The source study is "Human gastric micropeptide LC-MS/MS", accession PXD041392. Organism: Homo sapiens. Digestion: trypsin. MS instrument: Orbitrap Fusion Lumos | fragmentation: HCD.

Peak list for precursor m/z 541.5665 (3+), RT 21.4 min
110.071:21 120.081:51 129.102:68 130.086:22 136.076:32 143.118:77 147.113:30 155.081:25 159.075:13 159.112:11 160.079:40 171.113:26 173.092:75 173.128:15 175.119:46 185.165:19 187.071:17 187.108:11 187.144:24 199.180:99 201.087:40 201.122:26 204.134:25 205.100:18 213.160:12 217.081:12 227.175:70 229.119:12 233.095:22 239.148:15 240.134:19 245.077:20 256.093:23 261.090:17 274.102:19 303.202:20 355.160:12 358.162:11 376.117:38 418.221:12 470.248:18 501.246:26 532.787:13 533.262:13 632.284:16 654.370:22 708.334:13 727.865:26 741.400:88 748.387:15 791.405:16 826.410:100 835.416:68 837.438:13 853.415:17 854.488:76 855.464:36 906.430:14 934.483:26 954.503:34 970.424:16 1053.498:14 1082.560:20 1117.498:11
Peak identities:
120.081  Imm-F
175.119  y1
233.095  b2
205.100  a2
791.405  y6-64
970.424  y7
1053.498  y8-64
906.430  y7-64
708.334  y5
1117.498  y8
Possible sequences:
1. MTGSEFDFEEM(ox)KR, probability 90%
Mods: oxidation on M11 | Matched intensity: 12% | From protein: Rab GDP dissociation inhibitor beta (GDI2, P50395) | Position in protein: 424-436 | Species: Homo sapiens | Observed mass: 1621.678 Da